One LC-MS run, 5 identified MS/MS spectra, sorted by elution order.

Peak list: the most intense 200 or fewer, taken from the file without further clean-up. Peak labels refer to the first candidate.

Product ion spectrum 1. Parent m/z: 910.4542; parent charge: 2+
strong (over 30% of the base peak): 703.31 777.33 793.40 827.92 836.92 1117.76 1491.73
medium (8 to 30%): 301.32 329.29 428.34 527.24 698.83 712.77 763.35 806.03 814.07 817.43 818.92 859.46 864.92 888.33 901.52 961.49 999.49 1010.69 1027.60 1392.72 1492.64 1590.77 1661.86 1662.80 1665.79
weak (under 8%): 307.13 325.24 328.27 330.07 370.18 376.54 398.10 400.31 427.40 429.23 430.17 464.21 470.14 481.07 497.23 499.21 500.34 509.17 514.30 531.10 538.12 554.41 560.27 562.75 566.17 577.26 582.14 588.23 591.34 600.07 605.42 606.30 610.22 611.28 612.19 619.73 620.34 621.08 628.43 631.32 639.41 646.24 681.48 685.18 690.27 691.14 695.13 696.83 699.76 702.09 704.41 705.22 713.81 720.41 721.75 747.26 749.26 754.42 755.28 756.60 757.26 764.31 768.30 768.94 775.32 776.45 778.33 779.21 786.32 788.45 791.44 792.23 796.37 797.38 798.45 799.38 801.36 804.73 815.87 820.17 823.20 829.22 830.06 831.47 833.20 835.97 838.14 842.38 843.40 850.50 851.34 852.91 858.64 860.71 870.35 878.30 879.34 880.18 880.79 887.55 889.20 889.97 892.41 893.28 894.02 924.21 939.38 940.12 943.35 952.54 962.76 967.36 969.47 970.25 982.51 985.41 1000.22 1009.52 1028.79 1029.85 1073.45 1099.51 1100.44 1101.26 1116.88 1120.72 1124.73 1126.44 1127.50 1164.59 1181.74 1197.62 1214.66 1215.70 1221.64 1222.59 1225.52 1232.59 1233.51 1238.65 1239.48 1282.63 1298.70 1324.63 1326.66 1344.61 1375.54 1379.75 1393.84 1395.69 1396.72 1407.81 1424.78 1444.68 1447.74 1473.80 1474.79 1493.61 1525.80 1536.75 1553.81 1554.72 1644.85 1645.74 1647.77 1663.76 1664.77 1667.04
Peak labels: {"1117.76": "y10", "777.33": "b12(2+)", "703.31": "b4", "827.92": "b13(2+)", "1491.73": "y13", "793.40": "y7", "901.52": "prec-H2O(2+)", "1392.72": "y12", "1027.60": "b7", "859.46": "b5", "329.29": "b1", "428.34": "b2", "961.49": "y9", "301.32": "a1", "1492.64": "y13 13C", "842.38": "b5-NH3", "1232.59": "y11", "704.41": "b4 13C", "775.32": "y7-H2O", "1221.64": "b10-NH3", "1424.78": "b11", "1553.81": "b12", "1407.81": "b11-NH3", "1099.51": "y10-H2O", "1375.54": "y12-NH3", "1238.65": "b10", "1028.79": "b7 13C", "1214.66": "y11-H2O", "1181.74": "b9", "1393.84": "y12 13C", "776.45": "y7-H2O 13C", "1233.51": "y11 13C", "1554.72": "b12 13C", "843.40": "b5-NH3 13C", "1239.48": "b10 13C", "1222.59": "b10-NH3 13C", "1215.70": "y11-H2O 13C", "429.23": "b2 13C"}
Assignment: [TMT6plex]-VVC[Carbamidomethyl]DRPAPGGWETF
How sure: 99%
PTMs: a TMT 6/10/11-plex tag on the N-terminus and carbamidomethylation on C3
Chemical formula: C79[13C]4H123N20[15N]O23S
Backbone bonds with an ion: 11 of 13
Taxon: Paratrimastix pyriformis

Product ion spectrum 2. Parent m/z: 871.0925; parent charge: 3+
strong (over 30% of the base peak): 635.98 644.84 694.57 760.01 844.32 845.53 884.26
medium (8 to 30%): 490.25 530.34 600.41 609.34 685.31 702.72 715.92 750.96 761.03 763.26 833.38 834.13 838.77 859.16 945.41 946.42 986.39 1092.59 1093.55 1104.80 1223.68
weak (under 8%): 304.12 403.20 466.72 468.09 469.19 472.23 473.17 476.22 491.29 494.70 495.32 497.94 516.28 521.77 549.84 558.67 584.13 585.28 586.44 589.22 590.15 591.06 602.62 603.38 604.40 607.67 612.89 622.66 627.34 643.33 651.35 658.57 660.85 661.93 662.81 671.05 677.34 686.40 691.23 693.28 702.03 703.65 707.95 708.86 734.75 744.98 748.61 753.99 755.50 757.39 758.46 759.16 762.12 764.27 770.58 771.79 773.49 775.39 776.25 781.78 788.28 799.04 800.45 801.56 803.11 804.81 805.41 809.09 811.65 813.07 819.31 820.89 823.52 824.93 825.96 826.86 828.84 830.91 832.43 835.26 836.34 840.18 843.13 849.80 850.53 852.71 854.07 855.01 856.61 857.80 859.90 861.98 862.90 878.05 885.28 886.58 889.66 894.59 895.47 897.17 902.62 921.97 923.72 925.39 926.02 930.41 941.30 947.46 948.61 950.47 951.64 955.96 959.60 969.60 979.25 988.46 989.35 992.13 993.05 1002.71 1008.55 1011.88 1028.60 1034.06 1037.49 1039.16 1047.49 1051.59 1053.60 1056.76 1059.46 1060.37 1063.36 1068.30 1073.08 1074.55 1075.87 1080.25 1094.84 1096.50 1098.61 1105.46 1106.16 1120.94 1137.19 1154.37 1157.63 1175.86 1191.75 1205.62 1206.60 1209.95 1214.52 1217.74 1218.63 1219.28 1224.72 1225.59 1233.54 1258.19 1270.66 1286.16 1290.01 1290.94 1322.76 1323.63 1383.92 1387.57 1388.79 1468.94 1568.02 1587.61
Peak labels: {"694.57": "b12(2+)", "844.32": "y7", "635.98": "b11-H2O(2+)", "644.84": "b11(2+)", "884.26": "b15(2+)", "760.01": "b13(2+)", "1092.59": "y9", "945.41": "y8", "833.38": "b14(2+)", "685.31": "b12-H2O(2+)", "1223.68": "y10", "609.34": "b10(2+)", "530.34": "b8(2+)", "763.26": "b5", "750.96": "b13-H2O(2+)", "1104.80": "b19(2+)", "988.46": "b7", "764.27": "b5 13C", "1059.46": "b8", "1224.72": "y10 13C", "589.22": "y4", "516.28": "b3", "403.20": "y3", "989.35": "b7 13C", "1387.57": "b12", "304.12": "y2"}
Assignment: [TMT6plex]-NTASC[Carbamidomethyl]PQAGTAVMFTPSAWVER as its M+1 isotope
How sure: 99%
PTMs: a TMT 6/10/11-plex tag on the N-terminus and carbamidomethylation on C5
Chemical formula: C110[13C]4H177N30[15N]O35S2
Backbone bonds with an ion: 13 of 21
Taxon: Paratrimastix pyriformis

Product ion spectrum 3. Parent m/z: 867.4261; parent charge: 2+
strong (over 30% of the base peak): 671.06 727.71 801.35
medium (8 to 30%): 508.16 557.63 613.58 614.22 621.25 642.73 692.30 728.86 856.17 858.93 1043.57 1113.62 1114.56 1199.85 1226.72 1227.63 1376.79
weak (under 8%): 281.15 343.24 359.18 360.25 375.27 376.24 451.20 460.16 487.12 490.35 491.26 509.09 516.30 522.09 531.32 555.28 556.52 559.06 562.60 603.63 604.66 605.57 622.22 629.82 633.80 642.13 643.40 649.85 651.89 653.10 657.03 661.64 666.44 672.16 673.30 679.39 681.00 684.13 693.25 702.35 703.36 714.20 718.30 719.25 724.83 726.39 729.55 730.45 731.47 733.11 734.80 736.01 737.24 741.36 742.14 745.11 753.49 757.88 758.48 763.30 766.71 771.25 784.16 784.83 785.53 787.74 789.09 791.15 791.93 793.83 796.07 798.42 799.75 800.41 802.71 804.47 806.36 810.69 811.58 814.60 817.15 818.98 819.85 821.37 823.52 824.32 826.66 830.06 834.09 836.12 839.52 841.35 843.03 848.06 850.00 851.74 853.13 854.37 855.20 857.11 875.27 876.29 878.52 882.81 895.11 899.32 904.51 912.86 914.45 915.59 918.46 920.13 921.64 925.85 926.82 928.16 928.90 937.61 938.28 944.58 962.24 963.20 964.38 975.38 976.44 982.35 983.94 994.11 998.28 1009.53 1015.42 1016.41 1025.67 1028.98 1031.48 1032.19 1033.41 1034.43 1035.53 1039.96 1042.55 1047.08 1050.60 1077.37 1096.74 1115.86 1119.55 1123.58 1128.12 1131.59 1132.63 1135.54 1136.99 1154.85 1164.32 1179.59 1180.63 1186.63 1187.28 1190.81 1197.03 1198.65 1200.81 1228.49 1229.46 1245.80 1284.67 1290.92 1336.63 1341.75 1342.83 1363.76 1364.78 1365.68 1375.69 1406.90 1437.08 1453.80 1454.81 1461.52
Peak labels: {"1226.72": "b10", "1113.62": "b9", "508.16": "y5", "621.25": "y6", "692.30": "y7", "1042.55": "b8", "359.18": "b1", "509.09": "y5 13C", "555.28": "b3", "1179.59": "y12", "281.15": "y2", "1375.69": "y14", "360.25": "b1 13C"}
Assignment: [TMT6plex]-EPVEDDGAALGGLFD
How sure: 90%
PTMs: a TMT 6/10/11-plex tag on the N-terminus
Chemical formula: C73[13C]4H117N16[15N]O28
Backbone bonds with an ion: 6 of 14
Taxon: Paratrimastix pyriformis

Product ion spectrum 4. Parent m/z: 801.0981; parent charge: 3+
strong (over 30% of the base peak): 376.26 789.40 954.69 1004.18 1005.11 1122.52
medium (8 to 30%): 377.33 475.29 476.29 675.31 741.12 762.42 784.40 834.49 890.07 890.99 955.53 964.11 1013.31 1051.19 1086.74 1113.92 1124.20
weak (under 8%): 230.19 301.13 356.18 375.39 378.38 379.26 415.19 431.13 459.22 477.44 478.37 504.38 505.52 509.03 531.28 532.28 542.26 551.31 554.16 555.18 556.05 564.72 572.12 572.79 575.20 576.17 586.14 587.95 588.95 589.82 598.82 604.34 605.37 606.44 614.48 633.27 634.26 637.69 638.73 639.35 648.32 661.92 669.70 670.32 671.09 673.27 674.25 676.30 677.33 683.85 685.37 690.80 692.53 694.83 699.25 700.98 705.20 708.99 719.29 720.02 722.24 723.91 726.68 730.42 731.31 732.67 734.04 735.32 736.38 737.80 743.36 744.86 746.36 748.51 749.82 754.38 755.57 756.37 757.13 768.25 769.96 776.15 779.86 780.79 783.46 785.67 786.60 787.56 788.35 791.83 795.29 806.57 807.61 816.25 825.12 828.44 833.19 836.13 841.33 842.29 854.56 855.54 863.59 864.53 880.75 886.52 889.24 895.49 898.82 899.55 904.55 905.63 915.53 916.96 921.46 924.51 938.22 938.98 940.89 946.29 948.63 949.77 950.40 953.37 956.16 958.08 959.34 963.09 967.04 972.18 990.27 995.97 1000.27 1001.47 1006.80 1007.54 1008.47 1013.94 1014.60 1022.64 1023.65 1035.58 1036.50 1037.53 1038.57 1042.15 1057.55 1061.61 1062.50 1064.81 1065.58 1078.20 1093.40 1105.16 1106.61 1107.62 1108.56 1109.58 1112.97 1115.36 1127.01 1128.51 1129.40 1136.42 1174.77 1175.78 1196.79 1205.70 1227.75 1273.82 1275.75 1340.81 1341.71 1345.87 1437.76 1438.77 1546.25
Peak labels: {"789.40": "b13-H2O(2+) or y5-NH3", "376.26": "y1", "954.69": "b16-H2O(2+)", "784.40": "y12(2+)", "964.11": "b16(2+)", "475.29": "y2", "834.49": "b6", "1051.19": "y17(2+)", "675.31": "y4", "1013.31": "b17(2+) or y16-H2O(2+)", "604.34": "y3", "899.55": "b15(2+)", "915.53": "y14(2+)", "806.57": "y5", "1022.64": "y16(2+)", "1128.51": "y8", "1061.61": "b8", "676.30": "y4 13C", "972.18": "y15(2+)", "614.48": "y9(2+)", "1340.81": "y10", "301.13": "b1", "587.95": "b9(2+)", "1057.55": "y7", "1062.50": "b8 13C", "807.61": "y5 13C", "1129.40": "y8 13C", "1341.71": "y10 13C"}
Assignment: [TMT6plex]-AGTIFDNIIVANDMAEVK[TMT6plex], carrying a sodium ion in place of a proton (+21.982 Da) at an undetermined site
How sure: 90%
Taxon: Paratrimastix pyriformis

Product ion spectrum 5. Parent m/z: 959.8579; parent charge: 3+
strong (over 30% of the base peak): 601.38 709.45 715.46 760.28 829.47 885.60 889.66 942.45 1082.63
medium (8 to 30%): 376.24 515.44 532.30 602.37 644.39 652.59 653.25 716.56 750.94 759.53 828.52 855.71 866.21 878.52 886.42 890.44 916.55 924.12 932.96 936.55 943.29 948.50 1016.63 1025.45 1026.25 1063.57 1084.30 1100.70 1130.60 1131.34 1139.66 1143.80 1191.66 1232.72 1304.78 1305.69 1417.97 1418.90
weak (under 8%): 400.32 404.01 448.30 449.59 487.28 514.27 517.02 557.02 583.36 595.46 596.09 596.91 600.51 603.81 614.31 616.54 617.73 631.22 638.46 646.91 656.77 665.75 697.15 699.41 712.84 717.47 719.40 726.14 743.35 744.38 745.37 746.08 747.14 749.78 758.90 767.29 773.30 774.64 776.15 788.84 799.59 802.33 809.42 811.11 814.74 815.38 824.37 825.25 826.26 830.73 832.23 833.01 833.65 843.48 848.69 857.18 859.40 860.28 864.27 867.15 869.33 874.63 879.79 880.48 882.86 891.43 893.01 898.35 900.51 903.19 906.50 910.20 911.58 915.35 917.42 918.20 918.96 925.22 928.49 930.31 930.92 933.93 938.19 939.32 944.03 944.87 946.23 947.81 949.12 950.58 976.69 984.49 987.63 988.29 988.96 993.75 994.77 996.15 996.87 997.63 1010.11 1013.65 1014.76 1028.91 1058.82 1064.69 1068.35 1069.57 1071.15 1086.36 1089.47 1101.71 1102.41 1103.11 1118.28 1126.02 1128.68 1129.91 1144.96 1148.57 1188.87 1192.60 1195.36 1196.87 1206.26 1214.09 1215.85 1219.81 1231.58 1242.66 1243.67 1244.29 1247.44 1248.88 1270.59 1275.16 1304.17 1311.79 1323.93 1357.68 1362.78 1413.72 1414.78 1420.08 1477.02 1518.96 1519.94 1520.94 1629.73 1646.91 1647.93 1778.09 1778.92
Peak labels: {"601.38": "y3", "889.66": "b14(2+)", "715.46": "y4", "885.60": "y6", "709.45": "b11(2+)", "760.28": "b12(2+)", "942.45": "y7", "916.55": "b7", "1025.45": "b18(2+)", "932.96": "b15(2+)", "750.94": "b12-H2O(2+)", "1304.78": "b10", "943.29": "y7 13C", "1063.57": "b8", "828.52": "y5", "602.37": "y3 13C", "924.12": "b15-H2O(2+)", "1100.70": "y9", "376.24": "y1", "716.56": "y4 13C", "1305.69": "b10 13C", "886.42": "y6 13C", "1016.63": "b18-H2O(2+)", "532.30": "b8(2+)", "515.44": "b3", "1191.66": "b9", "1013.65": "y8", "1192.60": "b9 13C", "917.42": "b7 13C", "1646.91": "b13", "1647.93": "b13 13C", "1101.71": "y9 13C", "744.38": "b5", "1064.69": "b8 13C", "400.32": "b2", "1014.76": "y8 13C"}
Assignment: [TMT6plex]-AVDTQTAFQILTQMSAGGLNPQK[TMT6plex]
How sure: 99%
PTMs: a TMT 6/10/11-plex tag on the N-terminus and a TMT 6/10/11-plex tag on K23
Chemical formula: C120[13C]8H211N31[15N]2O39S
Backbone bonds with an ion: 18 of 22
Taxon: Paratrimastix pyriformis

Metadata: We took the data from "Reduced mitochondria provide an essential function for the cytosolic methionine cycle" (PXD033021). Sample organism: Paratrimastix pyriformis. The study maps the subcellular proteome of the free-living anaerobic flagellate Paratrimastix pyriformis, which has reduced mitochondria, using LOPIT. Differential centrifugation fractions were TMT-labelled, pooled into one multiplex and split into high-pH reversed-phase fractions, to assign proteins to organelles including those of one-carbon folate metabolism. Experimental condition: material: cells; tmt channels: differential centrifugation subcellular fractions (LOPIT). Digestion of the proteins employed trypsin. Instrument and fragmentation method: Orbitrap Fusion, CID. Expect fragment mass errors of up to 0.5 m/z.